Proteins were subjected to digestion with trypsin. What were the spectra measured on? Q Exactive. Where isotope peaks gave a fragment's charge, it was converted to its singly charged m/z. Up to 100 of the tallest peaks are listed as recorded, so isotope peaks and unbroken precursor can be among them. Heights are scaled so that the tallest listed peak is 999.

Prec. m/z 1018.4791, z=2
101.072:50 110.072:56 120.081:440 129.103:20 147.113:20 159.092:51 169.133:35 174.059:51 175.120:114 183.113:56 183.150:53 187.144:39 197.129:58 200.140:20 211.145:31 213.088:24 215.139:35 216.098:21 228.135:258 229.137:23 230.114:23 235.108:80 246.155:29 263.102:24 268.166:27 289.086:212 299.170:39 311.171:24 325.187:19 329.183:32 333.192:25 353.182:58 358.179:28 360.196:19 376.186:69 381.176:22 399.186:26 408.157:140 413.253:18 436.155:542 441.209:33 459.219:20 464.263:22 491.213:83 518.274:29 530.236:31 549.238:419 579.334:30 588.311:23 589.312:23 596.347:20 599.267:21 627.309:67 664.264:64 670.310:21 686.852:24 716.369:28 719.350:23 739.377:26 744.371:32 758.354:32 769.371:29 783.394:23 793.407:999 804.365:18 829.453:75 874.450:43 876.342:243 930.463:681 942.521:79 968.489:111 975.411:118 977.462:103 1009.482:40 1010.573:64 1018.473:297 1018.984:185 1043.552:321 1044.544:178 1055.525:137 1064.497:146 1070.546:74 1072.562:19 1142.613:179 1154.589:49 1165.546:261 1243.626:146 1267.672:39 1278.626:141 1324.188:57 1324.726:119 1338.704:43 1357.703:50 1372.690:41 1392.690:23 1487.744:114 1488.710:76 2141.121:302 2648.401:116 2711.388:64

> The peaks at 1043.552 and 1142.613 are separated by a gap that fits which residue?
The gap equals 99.061 and corresponds to valine (V), which has a residue mass of 99.068.

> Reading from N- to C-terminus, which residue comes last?
Arginine, symbol R.

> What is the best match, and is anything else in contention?
1. [+42.0106]-MDFLDETVIHPMTAFAR, probability 0.90

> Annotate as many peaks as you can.
y1 +R = 175.120; y2 +A = 246.155; y4 +AF = 464.263; y7 +PMT = 793.407; y8 +H = 930.463; y9 +I = 1043.552; y10 +V = 1142.613; y12 +ET = 1372.690; y12^2+ = 686.852; y13 +D = 1487.744; y13^2+ = 744.371; y15^2+ +FL = 874.450; b1 +[+42.0106]-M = 174.059; b2 +D = 289.086; b3 +F = 436.155; b4 +L = 549.238; b5 +D = 664.264; b7-H2O = 876.342; b8-H2O = 975.411; a3 = 408.157; precursor-H2O^2+ = 1009.482; DF-CO internal = 235.108; DF internal = 263.102; DFL internal = 376.186; DFLD internal = 491.213; imm. H = 110.072; imm. F = 120.081